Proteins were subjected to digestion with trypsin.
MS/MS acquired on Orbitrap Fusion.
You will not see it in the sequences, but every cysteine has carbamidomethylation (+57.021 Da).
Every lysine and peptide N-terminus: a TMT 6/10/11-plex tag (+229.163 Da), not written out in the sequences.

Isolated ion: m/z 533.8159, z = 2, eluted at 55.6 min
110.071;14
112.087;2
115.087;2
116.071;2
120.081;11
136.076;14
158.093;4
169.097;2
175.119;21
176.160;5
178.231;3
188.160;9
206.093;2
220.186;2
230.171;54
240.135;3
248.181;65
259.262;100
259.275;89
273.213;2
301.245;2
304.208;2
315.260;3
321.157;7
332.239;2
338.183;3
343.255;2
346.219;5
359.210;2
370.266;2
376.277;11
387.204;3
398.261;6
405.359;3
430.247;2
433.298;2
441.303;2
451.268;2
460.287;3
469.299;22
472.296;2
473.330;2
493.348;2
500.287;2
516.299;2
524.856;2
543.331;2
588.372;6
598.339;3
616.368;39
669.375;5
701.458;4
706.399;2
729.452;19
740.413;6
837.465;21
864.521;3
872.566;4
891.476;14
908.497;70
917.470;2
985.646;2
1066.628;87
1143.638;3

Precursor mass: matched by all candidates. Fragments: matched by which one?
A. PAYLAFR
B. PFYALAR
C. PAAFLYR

Candidate C, PAAFLYR. Matched fragment ions of the b and y series: 4 for A, 2 for B and 10 for C.

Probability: 99%
Annotation: 112.09 [imm(R-NH3)], 120.08 [imm(F)], 136.08 [imm(Y)], 158.09 [y1-NH3], 175.12 [y1], 230.17 [whole tag], 321.16 [y2-NH3], 338.18 [y2], 370.27 [a2], 398.26 [b2], 441.30 [a3], 451.27 [y3], 469.30 [b3], 588.37 [a4], 598.34 [y4], 616.37 [b4], 669.38 [y5], 701.46 [a5], 729.45 [b5], 740.41 [y6], 1066.63 [precursor]